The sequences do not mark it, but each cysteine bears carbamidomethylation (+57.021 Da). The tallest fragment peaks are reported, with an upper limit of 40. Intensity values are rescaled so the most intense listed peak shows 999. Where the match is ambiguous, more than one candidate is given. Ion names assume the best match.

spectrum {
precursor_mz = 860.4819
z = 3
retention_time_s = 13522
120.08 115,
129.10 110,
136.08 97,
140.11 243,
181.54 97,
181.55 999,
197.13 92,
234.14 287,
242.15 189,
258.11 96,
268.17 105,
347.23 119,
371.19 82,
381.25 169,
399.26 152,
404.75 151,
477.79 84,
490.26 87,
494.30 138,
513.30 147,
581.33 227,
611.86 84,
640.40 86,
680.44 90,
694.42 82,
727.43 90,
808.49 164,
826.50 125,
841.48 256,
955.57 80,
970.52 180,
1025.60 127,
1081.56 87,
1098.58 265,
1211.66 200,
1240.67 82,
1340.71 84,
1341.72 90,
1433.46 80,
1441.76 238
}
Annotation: y2 = 234.14, y3 = 347.23, y4 = 494.30, y5 = 581.33, y6 = 694.42, y7 = 841.48, y8 = 970.52, y9 = 1098.58, y10 = 1211.66, y11 = 1340.71, y12 = 1441.76, b3 = 399.26, b5 = 640.40, b6 = 727.43, b7 = 826.50, b8^2 = 477.79, b9 = 1025.60, b9^2 = 513.30, y1-H2O = 129.10, y9-NH3 = 1081.56, b2-H2O = 197.13, b3-H2O = 381.25, b7-H2O = 808.49, b7-H2O^2 = 404.75, int(LQ) = 242.15, int(QE) = 258.11, int(EIQ) = 371.19, imm(F) = 120.08, y11 M+1 = 1341.72
Best match: LTK[+56.0262]LQSVQALTEIQEFISFISK (0.90)
Elemental formula: C119H195N27O36
Theoretical neutral mass: 2578.4258 Da
Precursor mass error: -0.7 ppm
Backbone bonds with an ion: 17 of 21
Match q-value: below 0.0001
Protein: DNA-dependent protein kinase catalytic subunit (PRKDC, P78527)
Protein positions: 3126-3147
Species: Homo sapiens
Measured neutral mass: 2578.424 Da
Residues the ladder does not order: L1-K3, L4-Q5, S21-K22

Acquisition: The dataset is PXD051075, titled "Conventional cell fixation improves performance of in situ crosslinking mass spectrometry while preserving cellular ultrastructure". Species listed for the study: Escherichia coli and Homo sapiens. The proteins underwent trypsin digestion. Instrument = Orbitrap Eclipse; fragmentation = HCD.